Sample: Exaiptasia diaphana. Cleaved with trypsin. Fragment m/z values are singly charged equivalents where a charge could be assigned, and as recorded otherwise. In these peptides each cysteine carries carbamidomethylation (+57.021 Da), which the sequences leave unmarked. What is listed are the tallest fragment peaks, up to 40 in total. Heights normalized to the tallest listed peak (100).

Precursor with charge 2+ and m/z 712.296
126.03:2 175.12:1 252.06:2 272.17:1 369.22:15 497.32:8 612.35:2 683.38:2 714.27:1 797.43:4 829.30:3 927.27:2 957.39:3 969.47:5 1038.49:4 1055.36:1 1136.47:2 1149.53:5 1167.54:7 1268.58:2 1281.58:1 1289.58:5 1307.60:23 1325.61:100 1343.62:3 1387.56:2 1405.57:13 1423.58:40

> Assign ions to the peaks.
175.12 is y1 +R, 272.17 is y2 +P, 369.22 is y3 +P, 497.32 is y4 +K, 612.35 is y5 +D, 683.38 is y6 +A, 797.43 is y7 +N, 969.47 is y9 +GD, 1136.47 is y10 +S(+79.97), 927.27 is b9, 1055.36 is b10 +K, 1038.49 is y10-H3PO4, 1167.54 is y11-H3PO4, 1268.58 is y12-H3PO4, 714.27 is b8-H3PO4, 829.30 is b9-H3PO4, 957.39 is b10-H3PO4, 1423.58 is precursor

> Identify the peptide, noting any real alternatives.
1. GTES(+79.97)GDNADKPPR - 98%

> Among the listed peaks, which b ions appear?
b9 and b10.